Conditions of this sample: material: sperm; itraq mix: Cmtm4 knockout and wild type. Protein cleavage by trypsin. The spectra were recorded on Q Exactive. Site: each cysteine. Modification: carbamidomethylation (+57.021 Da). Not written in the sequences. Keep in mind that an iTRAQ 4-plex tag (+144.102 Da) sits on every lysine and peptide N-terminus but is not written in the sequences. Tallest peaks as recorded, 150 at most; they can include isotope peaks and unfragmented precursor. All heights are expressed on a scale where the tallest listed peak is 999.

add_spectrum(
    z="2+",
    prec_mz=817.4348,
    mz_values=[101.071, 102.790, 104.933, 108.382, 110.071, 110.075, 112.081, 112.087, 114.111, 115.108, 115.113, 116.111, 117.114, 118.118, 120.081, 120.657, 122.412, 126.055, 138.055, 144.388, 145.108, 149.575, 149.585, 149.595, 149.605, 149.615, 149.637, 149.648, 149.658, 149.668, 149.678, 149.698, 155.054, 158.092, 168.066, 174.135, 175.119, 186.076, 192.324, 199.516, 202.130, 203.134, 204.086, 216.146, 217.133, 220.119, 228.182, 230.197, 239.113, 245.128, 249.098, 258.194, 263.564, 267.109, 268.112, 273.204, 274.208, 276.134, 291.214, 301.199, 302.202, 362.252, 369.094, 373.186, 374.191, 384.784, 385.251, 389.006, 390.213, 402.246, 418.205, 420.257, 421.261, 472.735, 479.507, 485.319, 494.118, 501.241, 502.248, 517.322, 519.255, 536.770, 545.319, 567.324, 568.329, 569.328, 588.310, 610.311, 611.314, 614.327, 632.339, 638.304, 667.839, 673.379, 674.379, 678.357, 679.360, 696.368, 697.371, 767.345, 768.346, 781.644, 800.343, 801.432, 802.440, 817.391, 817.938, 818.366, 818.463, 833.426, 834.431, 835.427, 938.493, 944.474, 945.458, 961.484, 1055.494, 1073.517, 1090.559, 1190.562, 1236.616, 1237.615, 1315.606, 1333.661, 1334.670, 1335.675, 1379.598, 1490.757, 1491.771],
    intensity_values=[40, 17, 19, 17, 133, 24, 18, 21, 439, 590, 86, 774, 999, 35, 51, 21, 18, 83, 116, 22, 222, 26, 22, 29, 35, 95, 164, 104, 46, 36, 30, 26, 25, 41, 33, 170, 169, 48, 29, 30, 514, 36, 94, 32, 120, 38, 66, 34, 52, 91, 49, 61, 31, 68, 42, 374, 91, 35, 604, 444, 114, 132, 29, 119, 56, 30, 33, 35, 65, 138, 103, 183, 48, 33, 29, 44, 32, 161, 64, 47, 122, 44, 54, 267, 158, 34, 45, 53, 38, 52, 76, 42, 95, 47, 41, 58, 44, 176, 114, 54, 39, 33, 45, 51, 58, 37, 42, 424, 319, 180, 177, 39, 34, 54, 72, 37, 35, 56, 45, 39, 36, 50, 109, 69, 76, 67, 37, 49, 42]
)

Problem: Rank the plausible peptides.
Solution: {"GVPFQQHEFEK": "near certain, 99%"}

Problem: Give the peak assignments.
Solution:
- 101.071: immonium Q
- 110.071: immonium H
- 114.111: reporter
- 115.108: reporter
- 115.113: reporter
- 116.111: reporter
- 117.114: reporter
- 118.118: reporter isotope
- 120.081: immonium F
- 145.108: intact tag
- 174.135: a1
- 202.130: b1
- 203.134: b1 isotope
- 217.133: int PF-CO
- 239.113: int HE-CO
- 245.128: int PF
- 249.098: int HE-H2O
- 267.109: int HE
- 273.204: a2
- 274.208: a2 isotope
- 276.134: int FQ
- 291.214: y1
- 301.199: b2
- 302.202: b2 isotope
- 373.186: int PFQ
- 374.191: int PFQ isotope
- 402.246: y2-H2O
- 420.257: y2
- 421.261: y2 isotope
- 472.735: y6-NH3(2+)
- 501.241: int PFQQ
- 502.248: int PFQQ isotope
- 517.322: a4
- 545.319: b4
- 567.324: y3
- 568.329: y3 isotope
- 569.328: y3 2nd isotope
- 638.304: int PFQQH
- 673.379: b5
- 674.379: b5 isotope
- 678.357: y4-H2O
- 679.360: y4-H2O isotope
- 696.368: y4
- 697.371: y4 isotope
- 767.345: int PFQQHE
- 768.346: int PFQQHE isotope
- 801.432: b6
- 833.426: y5
- 834.431: y5 isotope
- 835.427: y5 2nd isotope
- 938.493: b7
- 961.484: y6
- 1236.616: y8
- 1237.615: y8 isotope
- 1333.661: y9
- 1334.670: y9 isotope
- 1335.675: y9 2nd isotope

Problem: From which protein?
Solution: Alpha-N-acetylglucosaminidase (Naglu, O88325), residues 687 to 697.